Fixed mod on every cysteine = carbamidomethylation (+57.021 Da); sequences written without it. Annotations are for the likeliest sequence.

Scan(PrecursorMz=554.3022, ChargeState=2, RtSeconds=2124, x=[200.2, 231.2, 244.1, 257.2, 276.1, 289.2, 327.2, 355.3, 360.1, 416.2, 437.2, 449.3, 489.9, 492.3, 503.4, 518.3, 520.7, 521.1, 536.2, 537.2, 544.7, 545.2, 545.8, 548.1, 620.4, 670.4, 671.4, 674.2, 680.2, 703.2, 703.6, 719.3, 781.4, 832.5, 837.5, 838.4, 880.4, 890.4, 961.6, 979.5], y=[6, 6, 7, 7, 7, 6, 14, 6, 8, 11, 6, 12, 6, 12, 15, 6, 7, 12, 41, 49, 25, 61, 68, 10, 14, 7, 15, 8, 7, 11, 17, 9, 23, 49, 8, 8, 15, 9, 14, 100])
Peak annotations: 289.2 = y_3 +AAK, 503.4 = y_5 +TL, 703.6 = y_7 +AE, 832.5 = y_8 +E, 979.5 = y_9 +F, 276.1 = b_2 +KF, 890.4 = b_8, 961.6 = b_9 +A, 200.2 = y_2-18, 545.2 = parent-18(2+)
Putative peptide: KFEAETLAAK, near certain, 99%
Modified residues: none
Theoretical neutral mass: 1106.5972 Da
Error: -6.6 ppm
Bond coverage: 7 of 9
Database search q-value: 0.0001
Neutral mass: 1106.590 Da

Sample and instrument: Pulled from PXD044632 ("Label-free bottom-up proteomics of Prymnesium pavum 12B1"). The material is from Prymnesium parvum. Conditions of this sample: strain: 12B1; material: lyophilized cell pellet; extract: tryptic peptides (urea/SDS lysate). Digest: trypsin. Fragmentation was carried out by CID, with Orbitrap Fusion as the instrument. Fragment masses are of low resolution, good to about 0.5 m/z.